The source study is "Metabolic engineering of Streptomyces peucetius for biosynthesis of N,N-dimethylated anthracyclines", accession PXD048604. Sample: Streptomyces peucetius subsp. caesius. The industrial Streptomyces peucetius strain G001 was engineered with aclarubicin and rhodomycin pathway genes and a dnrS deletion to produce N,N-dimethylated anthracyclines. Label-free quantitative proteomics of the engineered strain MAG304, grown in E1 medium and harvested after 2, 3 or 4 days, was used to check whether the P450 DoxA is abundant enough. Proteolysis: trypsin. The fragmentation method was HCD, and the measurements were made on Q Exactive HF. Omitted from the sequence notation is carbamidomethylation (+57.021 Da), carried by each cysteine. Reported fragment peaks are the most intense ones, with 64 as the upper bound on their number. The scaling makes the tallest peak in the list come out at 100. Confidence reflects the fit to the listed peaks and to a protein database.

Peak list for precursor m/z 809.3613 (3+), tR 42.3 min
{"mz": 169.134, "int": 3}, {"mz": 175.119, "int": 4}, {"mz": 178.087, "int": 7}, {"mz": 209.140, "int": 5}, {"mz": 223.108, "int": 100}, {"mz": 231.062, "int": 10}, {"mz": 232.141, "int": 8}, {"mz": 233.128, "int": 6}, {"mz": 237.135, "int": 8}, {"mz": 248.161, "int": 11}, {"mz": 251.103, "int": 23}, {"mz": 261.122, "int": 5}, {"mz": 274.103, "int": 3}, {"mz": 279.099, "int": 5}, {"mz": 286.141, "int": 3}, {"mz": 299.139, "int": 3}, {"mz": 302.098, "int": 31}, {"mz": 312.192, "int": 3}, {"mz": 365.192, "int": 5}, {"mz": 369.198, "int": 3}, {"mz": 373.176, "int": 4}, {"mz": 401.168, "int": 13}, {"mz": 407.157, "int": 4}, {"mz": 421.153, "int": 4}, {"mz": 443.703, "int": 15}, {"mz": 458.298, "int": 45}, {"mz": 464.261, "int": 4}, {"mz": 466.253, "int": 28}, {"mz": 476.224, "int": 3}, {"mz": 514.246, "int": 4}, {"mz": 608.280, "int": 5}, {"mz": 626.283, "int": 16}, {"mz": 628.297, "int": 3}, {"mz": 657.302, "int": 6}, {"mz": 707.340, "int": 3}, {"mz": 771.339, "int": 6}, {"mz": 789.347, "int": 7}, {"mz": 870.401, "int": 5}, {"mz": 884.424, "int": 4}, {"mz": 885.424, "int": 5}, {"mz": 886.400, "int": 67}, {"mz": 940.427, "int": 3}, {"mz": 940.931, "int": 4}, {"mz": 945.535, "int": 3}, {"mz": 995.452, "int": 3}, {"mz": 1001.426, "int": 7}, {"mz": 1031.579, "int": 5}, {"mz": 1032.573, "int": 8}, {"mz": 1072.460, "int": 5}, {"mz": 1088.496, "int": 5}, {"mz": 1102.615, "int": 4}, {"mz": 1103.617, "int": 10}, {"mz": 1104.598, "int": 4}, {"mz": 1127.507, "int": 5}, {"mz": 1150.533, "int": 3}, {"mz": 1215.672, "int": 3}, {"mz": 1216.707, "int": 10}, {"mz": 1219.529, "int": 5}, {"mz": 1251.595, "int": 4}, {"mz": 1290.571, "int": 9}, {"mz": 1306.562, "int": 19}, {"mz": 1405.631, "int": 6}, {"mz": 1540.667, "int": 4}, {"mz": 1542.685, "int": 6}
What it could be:
* SYYDQGAVHVSFADPYCPHGR - 99%
Molecular formula: C108H148N30O33S
Monoisotopic mass: 2425.0546 Da
What each peak is:
{"mz": 169.134, "int": 3} ?, {"mz": 175.119, "int": 4} y1, {"mz": 178.087, "int": 7} ?, {"mz": 209.140, "int": 5} internal VH-CO, {"mz": 223.108, "int": 100} a2, {"mz": 231.062, "int": 10} ?, {"mz": 232.141, "int": 8} y2, {"mz": 233.128, "int": 6} internal PY-CO, {"mz": 237.135, "int": 8} internal VH, {"mz": 248.161, "int": 11} ?, {"mz": 251.103, "int": 23} b2, {"mz": 261.122, "int": 5} internal PY, {"mz": 274.103, "int": 3} ?, {"mz": 279.099, "int": 5} internal YD, {"mz": 286.141, "int": 3} ?, {"mz": 299.139, "int": 3} ?, {"mz": 302.098, "int": 31} ?, {"mz": 312.192, "int": 3} ?, {"mz": 365.192, "int": 5} internal GAVH, {"mz": 369.198, "int": 3} y3, {"mz": 373.176, "int": 4} ?, {"mz": 401.168, "int": 13} ?, {"mz": 407.157, "int": 4} internal YDQ, {"mz": 421.153, "int": 4} internal PYC, {"mz": 443.703, "int": 15} y7++, {"mz": 458.298, "int": 45} ?, {"mz": 464.261, "int": 4} ?, {"mz": 466.253, "int": 28} y4, {"mz": 476.224, "int": 3} ?, {"mz": 514.246, "int": 4} ?, {"mz": 608.280, "int": 5} ?, {"mz": 626.283, "int": 16} y5, {"mz": 628.297, "int": 3} ?, {"mz": 657.302, "int": 6} ?, {"mz": 707.340, "int": 3} ?, {"mz": 771.339, "int": 6} ?, {"mz": 789.347, "int": 7} y6, {"mz": 870.401, "int": 5} ?, {"mz": 884.424, "int": 4} ?, {"mz": 885.424, "int": 5} ?, {"mz": 886.400, "int": 67} y7, {"mz": 940.427, "int": 3} ?, {"mz": 940.931, "int": 4} y17-NH3++, {"mz": 945.535, "int": 3} ?, {"mz": 995.452, "int": 3} ?, {"mz": 1001.426, "int": 7} y8, {"mz": 1031.579, "int": 5} ?, {"mz": 1032.573, "int": 8} ?, {"mz": 1072.460, "int": 5} y9, {"mz": 1088.496, "int": 5} y19++, {"mz": 1102.615, "int": 4} ?, {"mz": 1103.617, "int": 10} ?, {"mz": 1104.598, "int": 4} ?, {"mz": 1127.507, "int": 5} ?, {"mz": 1150.533, "int": 3} ?, {"mz": 1215.672, "int": 3} ?, {"mz": 1216.707, "int": 10} ?, {"mz": 1219.529, "int": 5} y10, {"mz": 1251.595, "int": 4} ?, {"mz": 1290.571, "int": 9} ?, {"mz": 1306.562, "int": 19} y11, {"mz": 1405.631, "int": 6} y12, {"mz": 1540.667, "int": 4} b14, {"mz": 1542.685, "int": 6} y13
Another precursor seems to contribute: DDAVLASNTSAIPITK/2 at m/z 808.43, with b2 231.062, y2 248.161, b3 302.098, b4 401.168, y4 458.298, y10 1031.579, y11 1102.615